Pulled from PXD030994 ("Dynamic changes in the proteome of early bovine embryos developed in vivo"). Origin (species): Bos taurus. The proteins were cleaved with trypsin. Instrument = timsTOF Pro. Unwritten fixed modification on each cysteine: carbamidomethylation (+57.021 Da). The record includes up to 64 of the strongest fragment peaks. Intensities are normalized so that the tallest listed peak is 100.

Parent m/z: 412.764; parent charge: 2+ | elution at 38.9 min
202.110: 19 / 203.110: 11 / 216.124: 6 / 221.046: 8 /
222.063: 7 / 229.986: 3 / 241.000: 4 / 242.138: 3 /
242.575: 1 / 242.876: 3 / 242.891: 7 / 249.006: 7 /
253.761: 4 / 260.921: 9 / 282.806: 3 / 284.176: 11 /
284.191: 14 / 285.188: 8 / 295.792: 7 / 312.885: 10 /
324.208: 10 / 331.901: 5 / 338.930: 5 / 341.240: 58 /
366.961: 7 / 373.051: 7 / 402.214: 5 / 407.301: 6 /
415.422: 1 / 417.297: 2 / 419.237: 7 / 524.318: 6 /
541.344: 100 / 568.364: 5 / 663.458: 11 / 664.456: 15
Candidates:
- GLLPLPSK	60%
Measured neutral mass: 823.513 Da
Peak labels:
541.344 y5
284.191 b3
524.318 y5-NH3